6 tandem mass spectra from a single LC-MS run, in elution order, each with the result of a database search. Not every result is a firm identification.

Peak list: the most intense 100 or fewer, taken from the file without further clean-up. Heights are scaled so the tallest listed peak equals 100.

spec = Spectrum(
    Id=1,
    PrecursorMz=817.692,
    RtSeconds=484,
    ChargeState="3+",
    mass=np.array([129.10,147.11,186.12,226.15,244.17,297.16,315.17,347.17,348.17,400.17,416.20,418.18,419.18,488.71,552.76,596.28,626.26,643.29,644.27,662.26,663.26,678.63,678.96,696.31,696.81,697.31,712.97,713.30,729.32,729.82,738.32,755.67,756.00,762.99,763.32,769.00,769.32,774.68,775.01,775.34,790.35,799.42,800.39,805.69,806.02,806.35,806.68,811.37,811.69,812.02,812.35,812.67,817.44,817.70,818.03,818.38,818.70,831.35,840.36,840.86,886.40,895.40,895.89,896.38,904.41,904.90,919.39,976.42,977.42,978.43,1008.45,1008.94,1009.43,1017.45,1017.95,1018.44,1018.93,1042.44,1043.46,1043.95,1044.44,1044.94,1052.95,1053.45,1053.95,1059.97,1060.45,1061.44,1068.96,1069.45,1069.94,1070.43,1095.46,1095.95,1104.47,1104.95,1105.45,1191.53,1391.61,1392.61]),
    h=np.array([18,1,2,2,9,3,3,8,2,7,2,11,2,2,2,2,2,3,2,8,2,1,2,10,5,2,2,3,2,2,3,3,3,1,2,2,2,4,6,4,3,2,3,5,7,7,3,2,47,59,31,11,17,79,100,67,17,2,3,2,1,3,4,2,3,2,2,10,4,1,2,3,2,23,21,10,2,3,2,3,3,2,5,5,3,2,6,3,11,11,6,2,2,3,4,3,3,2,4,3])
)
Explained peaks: 147.11: y1 | 244.17: y2 | 347.17: y3 | 662.26: y6 | 790.35: y7 | 919.39: y8 | 976.42: y9 | 488.71: y9 2+ | 552.76: y10 2+ | 1191.53: y11 | 596.28: y11 2+ | 1391.61: y13 | 696.31: y13 2+ | 840.36: y16 2+ | 904.41: y17 2+ | 1017.45: y19 2+ | 1068.96: y20 2+ | 712.97: y20 3+ | 755.67: y21 3+ | 774.68: y22 3+ | 315.17: b3 | 418.18: b4 | 644.27: b6 | 1060.45: b10 | 738.32: b14 2+ | 831.35: b16 2+ | 895.40: b17 2+ | 1052.95: b20 2+ | 1104.47: b21 2+ | 129.10: y1-H2O | 226.15: y2-H2O | 895.89: y17-NH3 2+ | 1008.45: y19-H2O 2+ | 1008.94: y19-NH3 2+ | 1059.97: y20-H2O 2+ | 297.16: b3-H2O | 400.17: b4-H2O | 626.26: b6-H2O | 1042.44: b10-H2O | 729.32: b14-H2O 2+ | 886.40: b17-H2O 2+ | 1043.95: b20-H2O 2+ | 1095.46: b21-H2O 2+ | 1095.95: b21-NH3 2+ | 811.69: precursor-H2O 3+ | 817.70: precursor 3+ | 186.12: int. GK | 416.20: int. PCSK | 643.29: int. PEKCGQ | 348.17: y3 isotope | 419.18: b4 isotope | 663.26: y6 isotope | 696.81: y13 2+ isotope | 697.31: y13 2+ 2nd isotope | 713.30: y20 3+ isotope | 729.82: b14-H2O 2+ isotope | 756.00: y21 3+ isotope | 775.01: y22 3+ isotope | 775.34: y22 3+ 2nd isotope | 812.02: precursor-H2O 3+ isotope | 812.35: precursor-H2O 3+ 2nd isotope | 818.03: precursor 3+ isotope | 840.86: y16 2+ isotope | 904.90: y17 2+ isotope | 977.42: y9 isotope | 978.43: y9 2nd isotope | 1009.43: y19-NH3 2+ isotope | 1017.95: y19 2+ isotope | 1018.44: y19 2+ 2nd isotope | 1053.45: b20 2+ isotope | 1053.95: b20 2+ 2nd isotope | 1069.45: y20 2+ isotope | 1392.61: y13 isotope
Rank 1: EGKCPEKCGQPCSKGEKPCDCPK
Confidence in the match: confident, 99%
Elemental formula: C98H163N29O34S5; Calculated monoisotopic mass: 2450.0521 Da; Backbone bonds with an ion: 16 of 22; Protein: Metallothionein (Amuc_1311, B2URQ0); Order taken from the database: P5-E6, C8-Q10, P11-C12, P18-D20

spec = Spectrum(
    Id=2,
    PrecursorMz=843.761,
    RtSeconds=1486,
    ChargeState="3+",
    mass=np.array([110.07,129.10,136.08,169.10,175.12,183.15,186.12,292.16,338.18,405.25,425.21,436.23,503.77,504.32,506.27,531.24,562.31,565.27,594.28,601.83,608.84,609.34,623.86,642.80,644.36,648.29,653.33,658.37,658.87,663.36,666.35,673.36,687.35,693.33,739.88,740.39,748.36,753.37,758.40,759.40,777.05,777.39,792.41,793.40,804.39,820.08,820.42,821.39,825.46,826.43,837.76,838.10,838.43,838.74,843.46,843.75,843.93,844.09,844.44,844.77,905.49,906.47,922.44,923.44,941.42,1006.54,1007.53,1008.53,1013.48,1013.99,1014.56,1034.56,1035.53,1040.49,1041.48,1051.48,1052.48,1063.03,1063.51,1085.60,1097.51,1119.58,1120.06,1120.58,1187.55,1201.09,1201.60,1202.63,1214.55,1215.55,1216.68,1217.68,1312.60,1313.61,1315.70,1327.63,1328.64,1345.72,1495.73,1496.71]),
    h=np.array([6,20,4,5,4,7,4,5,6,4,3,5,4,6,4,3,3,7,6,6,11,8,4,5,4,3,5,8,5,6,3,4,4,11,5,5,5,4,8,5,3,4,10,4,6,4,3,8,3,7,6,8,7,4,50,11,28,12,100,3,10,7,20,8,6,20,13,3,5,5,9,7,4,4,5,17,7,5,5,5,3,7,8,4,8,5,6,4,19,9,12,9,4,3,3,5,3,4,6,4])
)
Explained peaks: 175.12: y1 | 436.23: y3 | 565.27: y4 | 693.33: y5 | 821.39: y6 | 922.44: y7 | 1051.48: y8 | 1214.55: y9 | 1327.63: y10 | 1495.73: y12 | 748.36: y12 2+ | 1013.48: y17 2+ | 1063.03: y18 2+ | 1119.58: y19 2+ | 1201.09: y20 2+ | 292.16: b2 | 405.25: b3 | 504.32: b4 | 1034.56: b9 | 1202.63: b11 | 601.83: b11 2+ | 658.37: b12 2+ | 673.36: b6-NH3 | 837.76: precursor-H2O 3+ | 136.08: Imm-Y | 838.10: precursor-H2O 3+ isotope | 838.43: precursor-H2O 3+ 2nd isotope | 923.44: y7 isotope | 1013.99: y17 2+ isotope | 1052.48: y8 isotope | 1201.60: y20 2+ isotope | 1215.55: y9 isotope | 1328.64: y10 isotope
Rank 1: KYLVGETKDPALYETQQEFNR
Confidence in the match: confident, 98%
Elemental formula: C113H173N29O37; Calculated monoisotopic mass: 2528.2547 Da; Backbone bonds with an ion: 14 of 20; Protein: DUF4381 domain-containing protein (Amuc_1779, B2UMP1); Order taken from the database: G5-D9, P10-A11, F19-N20

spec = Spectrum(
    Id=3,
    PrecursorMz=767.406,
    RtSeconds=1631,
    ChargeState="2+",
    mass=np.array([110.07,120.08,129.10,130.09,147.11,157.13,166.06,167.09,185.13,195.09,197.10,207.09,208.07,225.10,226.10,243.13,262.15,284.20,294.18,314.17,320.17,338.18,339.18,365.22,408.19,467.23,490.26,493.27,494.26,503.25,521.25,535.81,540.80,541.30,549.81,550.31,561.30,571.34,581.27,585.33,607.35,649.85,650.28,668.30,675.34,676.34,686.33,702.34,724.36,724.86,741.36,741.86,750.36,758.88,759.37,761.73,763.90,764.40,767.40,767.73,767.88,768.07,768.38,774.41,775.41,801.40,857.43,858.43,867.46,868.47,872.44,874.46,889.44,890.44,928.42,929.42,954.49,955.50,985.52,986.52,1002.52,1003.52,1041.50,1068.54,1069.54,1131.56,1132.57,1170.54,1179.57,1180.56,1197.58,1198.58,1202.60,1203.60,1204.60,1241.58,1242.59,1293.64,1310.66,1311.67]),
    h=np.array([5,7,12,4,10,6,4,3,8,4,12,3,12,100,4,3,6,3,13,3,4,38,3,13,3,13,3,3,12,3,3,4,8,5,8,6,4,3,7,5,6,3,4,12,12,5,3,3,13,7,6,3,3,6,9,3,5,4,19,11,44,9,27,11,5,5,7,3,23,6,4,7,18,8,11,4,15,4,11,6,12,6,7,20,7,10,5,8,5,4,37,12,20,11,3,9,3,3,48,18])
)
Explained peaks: 147.11: y1 | 1202.60: b12 | 129.10: y1-H2O | 130.09: y1-NH3 | 686.33: y8-H2O | 1241.58: y14-NH3 | 758.88: precursor-NH3 2+ | 767.40: precursor 2+ | 120.08: Imm-F | 1203.60: b12 isotope | 1204.60: b12 2nd isotope | 1242.59: y14-NH3 isotope
Rank 1: KFSPGLTVNNSGGAGK
Confidence in the match: possible, 50%
Another precursor seems to contribute: LAVMRDGNKIAELDVNAVESR, charge 3, m/z 767.41; its peaks: 185.13: b2 | 262.15: y2 | 284.20: b3 | 561.30: y5 | 571.34: b5 | 675.34: y6 | 774.41: y7 | 857.43: b8 | 889.44: y8 | 985.52: b9 | 1002.52: y9 | 1131.56: y10

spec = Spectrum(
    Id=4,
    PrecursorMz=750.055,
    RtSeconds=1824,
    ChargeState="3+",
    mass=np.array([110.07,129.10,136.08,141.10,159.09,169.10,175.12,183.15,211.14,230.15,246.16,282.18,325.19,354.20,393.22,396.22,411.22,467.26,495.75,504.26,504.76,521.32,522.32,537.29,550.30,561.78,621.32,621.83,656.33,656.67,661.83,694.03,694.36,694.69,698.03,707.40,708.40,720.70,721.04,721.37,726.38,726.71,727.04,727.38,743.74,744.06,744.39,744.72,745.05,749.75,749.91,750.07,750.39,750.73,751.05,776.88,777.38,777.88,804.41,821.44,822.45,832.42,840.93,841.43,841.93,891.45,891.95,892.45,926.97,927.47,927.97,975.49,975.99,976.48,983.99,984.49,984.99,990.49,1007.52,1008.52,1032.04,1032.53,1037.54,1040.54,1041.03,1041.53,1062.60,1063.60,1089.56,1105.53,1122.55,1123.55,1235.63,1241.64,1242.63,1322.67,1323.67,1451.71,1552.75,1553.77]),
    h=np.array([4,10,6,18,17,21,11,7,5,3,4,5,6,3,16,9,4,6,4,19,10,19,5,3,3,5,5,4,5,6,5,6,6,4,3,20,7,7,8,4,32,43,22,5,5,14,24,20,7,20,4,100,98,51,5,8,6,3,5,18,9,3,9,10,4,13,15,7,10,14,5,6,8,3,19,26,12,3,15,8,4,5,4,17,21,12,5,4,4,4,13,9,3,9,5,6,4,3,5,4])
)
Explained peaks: 175.12: y1 | 821.44: y6 | 411.22: y6 2+ | 1007.52: y7 | 504.26: y7 2+ | 1235.63: y9 | 621.32: b11 2+ | 1037.54: b17 2+ | 804.41: y6-NH3 | 990.49: y7-NH3 | 495.75: y7-NH3 2+ | 926.97: y15-H2O 2+ | 927.47: y15-NH3 2+ | 744.06: precursor-H2O 3+ | 744.39: precursor-NH3 3+ | 750.07: precursor 3+ | 136.08: Imm-Y | 159.09: Imm-W | 504.76: y7 2+ isotope | 621.83: b11 2+ isotope | 750.39: precursor 3+ isotope | 750.73: precursor 3+ 2nd isotope | 822.45: y6 isotope | 1008.52: y7 isotope
Rank 1: TYLPQNPKAVEWIQQNYR
Confidence in the match: possible, 60%

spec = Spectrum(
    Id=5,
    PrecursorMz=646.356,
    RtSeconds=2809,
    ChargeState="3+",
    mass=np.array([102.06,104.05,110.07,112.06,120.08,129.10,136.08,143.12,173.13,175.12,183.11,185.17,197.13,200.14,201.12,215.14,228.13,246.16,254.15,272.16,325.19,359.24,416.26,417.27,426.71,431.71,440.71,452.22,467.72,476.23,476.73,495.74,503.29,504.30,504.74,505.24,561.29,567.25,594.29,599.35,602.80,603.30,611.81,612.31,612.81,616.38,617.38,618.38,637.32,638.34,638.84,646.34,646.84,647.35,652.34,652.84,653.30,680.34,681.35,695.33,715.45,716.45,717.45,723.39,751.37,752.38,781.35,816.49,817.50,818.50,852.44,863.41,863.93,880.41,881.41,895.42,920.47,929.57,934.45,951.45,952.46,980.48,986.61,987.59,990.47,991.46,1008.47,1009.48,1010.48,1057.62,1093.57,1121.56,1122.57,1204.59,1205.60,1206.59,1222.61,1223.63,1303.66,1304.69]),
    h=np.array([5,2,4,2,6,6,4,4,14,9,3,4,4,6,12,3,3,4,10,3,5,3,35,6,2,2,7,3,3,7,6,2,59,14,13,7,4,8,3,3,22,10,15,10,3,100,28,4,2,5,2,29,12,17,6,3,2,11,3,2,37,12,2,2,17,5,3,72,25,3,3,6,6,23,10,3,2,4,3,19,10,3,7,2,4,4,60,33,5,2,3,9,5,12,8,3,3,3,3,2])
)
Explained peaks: 175.12: y1 | 246.16: y2 | 359.24: y3 | 416.26: y4 | 503.29: y5 | 616.38: y6 | 715.45: y7 | 816.49: y8 | 929.57: y9 | 986.61: y10 | 1057.62: y11 | 228.13: b2 | 452.22: b4 | 567.25: b5 | 680.34: b6 | 751.37: b7 | 880.41: b8 | 440.71: b8 2+ | 951.45: b9 | 476.23: b9 2+ | 1008.47: b10 | 504.74: b10 2+ | 1121.56: b11 | 561.29: b11 2+ | 1222.61: b12 | 611.81: b12 2+ | 599.35: y6-NH3 | 431.71: b8-H2O 2+ | 467.72: b9-NH3 2+ | 990.47: b10-H2O | 991.46: b10-NH3 | 495.74: b10-H2O 2+ | 1204.59: b12-H2O | 602.80: b12-H2O 2+ | 1303.66: b13-H2O | 652.34: b13-H2O 2+ | 200.14: a2 | 980.48: a10 | 1093.57: a11 | 173.13: int. IS-CO | 183.11: int. IS-H2O | 197.13: int. IT-H2O | 201.12: int. IS | 215.14: int. IT | 254.15: int. GIT-H2O | 272.16: int. GIT | 102.06: Imm-E | 110.07: Imm-H | 417.27: y4 isotope | 476.73: b9 2+ isotope | 504.30: y5 isotope | 505.24: b10 2+ isotope | 603.30: b12-H2O 2+ isotope | 612.31: b12 2+ isotope | 612.81: b12 2+ 2nd isotope | 617.38: y6 isotope | 618.38: y6 2nd isotope | 652.84: b13-H2O 2+ isotope | 716.45: y7 isotope | 717.45: y7 2nd isotope | 752.38: b7 isotope | 817.50: y8 isotope | 818.50: y8 2nd isotope | 881.41: b8 isotope | 1009.48: b10 isotope | 1010.48: b10 2nd isotope | 1205.60: b12-H2O isotope | 1206.59: b12-H2O 2nd isotope
Rank 1: NISHDLAEAGITVISGLAR
Confidence in the match: confident, 99%
Elemental formula: C83H141N25O28; Calculated monoisotopic mass: 1936.0378 Da; Backbone bonds with an ion: 16 of 18; Protein: DNA protecting protein DprA (Amuc_0443, B2UNG9); Order taken from the database: N1-I2, S3-H4

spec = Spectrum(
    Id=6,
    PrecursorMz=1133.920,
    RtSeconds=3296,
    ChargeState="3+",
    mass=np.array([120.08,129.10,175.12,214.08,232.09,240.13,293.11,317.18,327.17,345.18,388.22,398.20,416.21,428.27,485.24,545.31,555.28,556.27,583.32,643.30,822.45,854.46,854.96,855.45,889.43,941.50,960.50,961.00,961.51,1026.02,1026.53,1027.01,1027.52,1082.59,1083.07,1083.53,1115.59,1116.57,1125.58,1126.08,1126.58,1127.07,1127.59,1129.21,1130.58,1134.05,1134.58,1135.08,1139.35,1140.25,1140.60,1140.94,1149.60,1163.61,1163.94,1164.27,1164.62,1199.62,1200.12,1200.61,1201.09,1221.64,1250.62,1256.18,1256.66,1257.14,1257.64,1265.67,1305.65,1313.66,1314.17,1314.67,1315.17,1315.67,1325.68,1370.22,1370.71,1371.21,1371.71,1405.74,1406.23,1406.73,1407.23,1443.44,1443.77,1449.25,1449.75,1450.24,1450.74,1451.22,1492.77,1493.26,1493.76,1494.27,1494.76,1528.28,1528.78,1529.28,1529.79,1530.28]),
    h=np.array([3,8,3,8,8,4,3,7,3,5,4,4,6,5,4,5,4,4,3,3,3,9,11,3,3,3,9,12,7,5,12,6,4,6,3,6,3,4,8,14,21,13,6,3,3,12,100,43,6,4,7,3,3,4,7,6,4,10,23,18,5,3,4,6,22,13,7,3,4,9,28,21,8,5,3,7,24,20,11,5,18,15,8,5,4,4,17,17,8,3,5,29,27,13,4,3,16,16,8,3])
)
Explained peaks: 175.12: y1 | 428.27: y3 | 854.46: y15 2+ | 960.50: y17 2+ | 1026.02: y18 2+ | 1126.08: y20 2+ | 1199.62: y21 2+ | 1313.66: y23 2+ | 1370.22: y24 2+ | 1405.74: y25 2+ | 1449.25: y26 2+ | 1492.77: y27 2+ | 1528.28: y28 2+ | 232.09: b3 | 345.18: b4 | 416.21: b5 | 889.43: b10 | 1149.60: b12 | 1449.75: y13-NH3 | 214.08: b3-H2O | 327.17: b4-H2O | 398.20: b5-H2O | 485.24: b6-H2O | 643.30: b8-H2O | 317.18: a4 | 388.22: a5 | 120.08: Imm-F | 854.96: y15 2+ isotope | 961.00: y17 2+ isotope | 961.51: y17 2+ 2nd isotope | 1026.53: y18 2+ isotope | 1126.58: y20 2+ isotope | 1127.07: y20 2+ 2nd isotope | 1200.12: y21 2+ isotope | 1200.61: y21 2+ 2nd isotope
Rank 1: SSGLASSALDLFSLMPDQLANLNLGTPEEPRR
Confidence in the match: probable, 90%
Elemental formula: C146H239N41O50S; Calculated monoisotopic mass: 3398.7140 Da; Backbone bonds with an ion: 15 of 31; Protein: DNA ligase (ligA, B2UL69); Order taken from the database: S1-G3, S13-L14, P16-D17, Q18-E29, P30-R31

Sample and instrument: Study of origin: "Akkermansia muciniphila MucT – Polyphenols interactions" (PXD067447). The sample analysed here came from Akkermansia muciniphila ATCC BAA-835. The sample: strain: MucT (ATCC BAA-835); material: cells; medium: basal medium; treatment: vehicle control; time: 12 h. Protein digestion was performed with trypsin. These are HCD spectra acquired on Orbitrap Exploris 480.